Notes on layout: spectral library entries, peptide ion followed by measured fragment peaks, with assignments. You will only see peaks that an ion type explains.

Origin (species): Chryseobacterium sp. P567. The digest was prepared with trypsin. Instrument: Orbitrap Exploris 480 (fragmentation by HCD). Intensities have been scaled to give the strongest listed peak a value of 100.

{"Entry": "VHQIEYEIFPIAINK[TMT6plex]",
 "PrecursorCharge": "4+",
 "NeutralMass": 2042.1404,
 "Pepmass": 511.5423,
 "ms2": [[1159.575,9,"b9"],[1012.507,18,"b8"],[899.424,29,"b7"],[884.569,9,"y6"],[770.382,13,"b6"],[674.440,35,"y4"],[607.320,15,"b5"],[603.401,21,"y3"],[585.393,8,"y3-H2O"],[490.318,87,"y2"],[478.276,13,"b4"],[473.290,16,"y2-NH3"],[472.308,17,"y2-H2O"],[442.792,9,"y6++"],[376.276,100,"y1"],[365.193,28,"b3"],[282.181,21,"int. PIA"],[237.135,20,"b2"],[230.170,62,"cleaved tag"],[136.076,61,"Y immonium"],[120.081,75,"F immonium"],[110.071,35,"H immonium"]]}
Estimated confidence: fairly confident, 95%

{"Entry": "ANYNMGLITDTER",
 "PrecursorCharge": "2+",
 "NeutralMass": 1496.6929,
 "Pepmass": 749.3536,
 "ms2": [[1312.619,11,"y11"],[1295.594,5,"y11-NH3"],[1149.555,38,"y10"],[1132.531,8,"y10-NH3"],[1035.512,44,"y9"],[904.471,100,"y8"],[887.448,3,"y8-NH3"],[886.461,4,"y8-H2O"],[847.450,21,"y7"],[734.367,51,"y6"],[716.356,2,"y6-H2O"],[634.228,3,"b6-NH3"],[621.283,42,"y5"],[604.257,5,"y5-NH3"],[594.234,4,"b5"],[577.206,3,"b5-NH3"],[520.236,11,"y4"],[503.210,3,"y4-NH3"],[463.194,5,"b4"],[446.166,9,"b4-NH3"],[416.196,4,"int. NMGL"],[409.153,3,"int. YNM"],[405.209,42,"y3"],[392.156,4,"int. NYN"],[388.180,4,"y3-NH3"],[349.150,12,"b3"],[332.124,5,"b3-NH3"],[304.161,4,"y2"],[303.112,4,"int. NMG"],[302.153,3,"int. MGL"],[287.135,3,"y2-NH3"],[278.113,25,"int. NY"],[250.118,10,"int. NY-CO"],[246.090,6,"int. NM"],[218.095,2,"int. NM-CO"],[186.087,59,"b2"],[175.119,27,"y1"],[169.061,19,"b2-NH3"],[158.092,9,"a2"],[136.076,51,"Y immonium"]]}
Estimated confidence: confident, 99%